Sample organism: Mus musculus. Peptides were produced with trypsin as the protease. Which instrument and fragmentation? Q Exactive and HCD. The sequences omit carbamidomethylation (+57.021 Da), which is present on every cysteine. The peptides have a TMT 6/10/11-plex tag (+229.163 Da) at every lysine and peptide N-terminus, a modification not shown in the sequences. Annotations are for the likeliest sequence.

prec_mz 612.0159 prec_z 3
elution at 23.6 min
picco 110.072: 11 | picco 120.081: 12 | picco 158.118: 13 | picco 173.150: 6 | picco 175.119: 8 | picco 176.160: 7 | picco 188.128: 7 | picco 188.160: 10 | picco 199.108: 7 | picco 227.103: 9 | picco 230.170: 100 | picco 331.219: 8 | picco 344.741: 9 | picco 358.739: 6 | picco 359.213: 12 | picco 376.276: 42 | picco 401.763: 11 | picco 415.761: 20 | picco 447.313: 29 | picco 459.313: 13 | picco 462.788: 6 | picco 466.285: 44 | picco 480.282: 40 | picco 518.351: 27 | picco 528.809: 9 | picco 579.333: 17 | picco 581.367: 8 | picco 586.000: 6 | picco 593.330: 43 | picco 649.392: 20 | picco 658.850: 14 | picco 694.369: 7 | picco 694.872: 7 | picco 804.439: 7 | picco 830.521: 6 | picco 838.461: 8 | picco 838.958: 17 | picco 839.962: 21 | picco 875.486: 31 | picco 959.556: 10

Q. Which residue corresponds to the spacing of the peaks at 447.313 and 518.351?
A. Gap: 71.038 | Match: alanine (A) | Residue mass: 71.037

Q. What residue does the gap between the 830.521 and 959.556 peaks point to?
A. With a residue mass of 129.043, glutamate (E) matches the gap of 129.035.

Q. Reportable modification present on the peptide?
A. No modifications to list.

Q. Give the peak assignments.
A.
376.276,y1
447.313,y2
518.351,y3
649.392,y4
875.486,y6
359.213,b1
358.739,b2 2+
830.521,b3
415.761,b3 2+
959.556,b4
480.282,b4 2+
528.809,b5 2+
593.330,b6 2+
658.850,b7 2+
694.369,b8 2+
331.219,a1
199.108,int EP-CO
227.103,int EP
230.170,intact tag
694.872,b8 2+ isotope

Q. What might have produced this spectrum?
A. EKNEPEMAAK
Confidence: confident, 99%

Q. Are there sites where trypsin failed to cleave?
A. Missed after K2; count 1.